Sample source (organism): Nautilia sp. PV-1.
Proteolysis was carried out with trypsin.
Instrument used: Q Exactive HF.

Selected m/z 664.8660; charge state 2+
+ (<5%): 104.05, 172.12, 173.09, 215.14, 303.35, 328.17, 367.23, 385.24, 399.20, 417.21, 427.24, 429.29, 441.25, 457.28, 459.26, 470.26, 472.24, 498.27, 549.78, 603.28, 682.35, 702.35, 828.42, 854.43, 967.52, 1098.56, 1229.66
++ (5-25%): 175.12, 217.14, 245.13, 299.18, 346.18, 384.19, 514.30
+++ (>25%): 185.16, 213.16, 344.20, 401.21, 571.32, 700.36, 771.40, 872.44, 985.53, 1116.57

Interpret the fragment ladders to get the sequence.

Precursor: m/z 664.8660; charge: 2+; neutral mass: 1327.717 Da.

Reading from the C-terminal end, the y series starts at water plus a proton (19.018):
y1 175.12: +156.10 = R
y3 401.21: +226.09 = a mass that would fit E + P
y4 514.30: +113.09 = L/I
y5 571.32: +57.02 = G
y6 700.36: +129.04 = E
y7 771.40: +71.04 = A
y8 872.44: +101.04 = T
y9 985.53: +113.09 = L/I
y10 1116.57: +131.04 = M
y11 1229.66: +113.09 = L/I
The last y ion falls 99.06 short of MH+, which corresponds to V

The b ions, taken from the N-terminus, build up from a proton (1.007):
b2 213.16: +212.15 = a mass that would fit L/I + V
b3 344.20: +131.04 = M
b4 457.28: +113.08 = L/I

That gives VLMLTAEGL<gap 226.09>R; these steps do not settle the rest. Read L as L or I.

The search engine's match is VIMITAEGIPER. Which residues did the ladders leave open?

The gap of 226.09 is PE, calculated 226.095.
The peptide's calculated mass is 1327.717 Da.

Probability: 99%
Annotation: 104.05 (imm. M); 173.09 (internal-TA); 175.12 (y(1)); 185.16 (a(2)); 213.16 (b(2)); 215.14 (internal-IT); 217.14 (internal-IM-28); 245.13 (internal-IM); 328.17 (internal-MIT-18); 344.20 (b(3)); 346.18 (internal-MIT); 384.19 (y(3)-17); 401.21 (y(3)); 417.21 (internal-MITA); 429.29 (a(4)); 457.28 (b(4)); 459.26 (internal-IMIT); 514.30 (y(4)); 549.78 (y(10)-18^2); 571.32 (y(5)); 682.35 (y(6)-18); 700.36 (y(6)); 771.40 (y(7)); 854.43 (y(8)-18); 872.44 (y(8)); 967.52 (y(9)-18); 985.53 (y(9)); 1098.56 (y(10)-18); 1116.57 (y(10)); 1229.66 (y(11))